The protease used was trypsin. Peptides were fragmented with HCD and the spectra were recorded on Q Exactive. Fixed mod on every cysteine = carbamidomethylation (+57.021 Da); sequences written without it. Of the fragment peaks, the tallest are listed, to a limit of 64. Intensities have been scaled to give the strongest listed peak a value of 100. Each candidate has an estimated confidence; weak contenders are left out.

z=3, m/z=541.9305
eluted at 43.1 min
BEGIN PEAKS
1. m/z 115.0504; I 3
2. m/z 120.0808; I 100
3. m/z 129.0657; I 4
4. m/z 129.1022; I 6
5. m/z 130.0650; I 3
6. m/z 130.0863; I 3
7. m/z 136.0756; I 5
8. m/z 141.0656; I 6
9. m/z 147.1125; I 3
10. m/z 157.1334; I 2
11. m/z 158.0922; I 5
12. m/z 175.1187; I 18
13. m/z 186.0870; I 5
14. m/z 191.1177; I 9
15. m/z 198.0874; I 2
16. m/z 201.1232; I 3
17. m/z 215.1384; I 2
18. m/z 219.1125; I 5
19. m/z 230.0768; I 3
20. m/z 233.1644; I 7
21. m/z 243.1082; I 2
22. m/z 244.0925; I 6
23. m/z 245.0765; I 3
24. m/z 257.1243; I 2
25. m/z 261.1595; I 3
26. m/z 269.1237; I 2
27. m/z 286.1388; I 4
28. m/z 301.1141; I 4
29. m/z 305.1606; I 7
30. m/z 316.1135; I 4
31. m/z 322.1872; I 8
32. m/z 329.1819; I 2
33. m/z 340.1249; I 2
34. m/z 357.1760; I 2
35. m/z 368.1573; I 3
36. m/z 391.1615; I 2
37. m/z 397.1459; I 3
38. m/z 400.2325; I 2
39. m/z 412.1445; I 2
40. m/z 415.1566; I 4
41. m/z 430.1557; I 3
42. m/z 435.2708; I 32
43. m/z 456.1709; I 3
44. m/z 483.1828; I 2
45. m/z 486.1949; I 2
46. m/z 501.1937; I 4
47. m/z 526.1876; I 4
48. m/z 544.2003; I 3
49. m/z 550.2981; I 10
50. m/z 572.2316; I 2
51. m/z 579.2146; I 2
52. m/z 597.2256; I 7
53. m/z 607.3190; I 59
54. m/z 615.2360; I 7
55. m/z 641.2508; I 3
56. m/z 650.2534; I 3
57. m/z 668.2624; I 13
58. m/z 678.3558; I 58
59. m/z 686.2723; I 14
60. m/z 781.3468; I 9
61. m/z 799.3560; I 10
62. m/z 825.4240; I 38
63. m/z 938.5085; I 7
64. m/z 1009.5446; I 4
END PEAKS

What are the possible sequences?
  GGAGGDEAALFAGDLFR | 99%

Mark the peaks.
115.0504: b2; 120.0808: imm(F); 129.0657: internal GA; 158.0922: a3; 175.1187: y1; 186.0870: b3; 191.1177: internal FA-CO; 219.1125: internal FA; 230.0768: internal GGD; 233.1644: internal LF-CO; 243.1082: b4; 244.0925: internal AGD; 245.0765: internal DE; 261.1595: internal LF; 286.1388: internal GDL; 301.1141: internal AGGD; 305.1606: y2-NH3; 316.1135: internal DEA; 322.1872: y2; 357.1760: internal AGDL; 391.1615: internal FAGD; 397.1459: b6-H2O; 415.1566: b6; 435.2708: y3; 526.1876: b7-H2O; 544.2003: b7; 550.2981: y4; 597.2256: b8-H2O; 607.3190: y5; 615.2360: b8; 668.2624: b9-H2O; 678.3558: y6; 686.2723: b9; 781.3468: b10-H2O; 799.3560: b10; 825.4240: y7; 938.5085: y8; 1009.5446: y9

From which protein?
Peptide chain release factor 1 (prfA, A3DIL4, Acetivibrio thermocellus), residues 116 to 132.